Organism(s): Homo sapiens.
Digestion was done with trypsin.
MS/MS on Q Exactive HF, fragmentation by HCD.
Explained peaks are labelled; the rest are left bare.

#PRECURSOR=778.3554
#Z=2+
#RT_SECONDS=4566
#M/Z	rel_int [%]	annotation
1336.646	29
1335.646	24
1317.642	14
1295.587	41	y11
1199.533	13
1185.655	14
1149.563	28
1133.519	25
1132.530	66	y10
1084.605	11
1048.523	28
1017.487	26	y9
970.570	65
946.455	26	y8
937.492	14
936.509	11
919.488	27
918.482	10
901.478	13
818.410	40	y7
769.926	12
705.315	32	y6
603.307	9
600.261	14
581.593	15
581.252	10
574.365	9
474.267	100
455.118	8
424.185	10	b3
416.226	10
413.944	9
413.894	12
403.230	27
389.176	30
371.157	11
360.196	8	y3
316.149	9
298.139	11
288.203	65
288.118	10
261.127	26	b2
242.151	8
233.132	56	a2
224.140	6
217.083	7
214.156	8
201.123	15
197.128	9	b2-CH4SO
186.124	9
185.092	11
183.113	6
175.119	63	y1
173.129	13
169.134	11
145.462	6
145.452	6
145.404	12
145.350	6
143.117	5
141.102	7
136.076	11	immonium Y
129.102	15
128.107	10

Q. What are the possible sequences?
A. M[Oxidation]LYDAQLSEEQGR (confidence 99%)

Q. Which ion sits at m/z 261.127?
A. Peak m/z 261.127 -> b2: the first 2 residues (ML), charge 1+.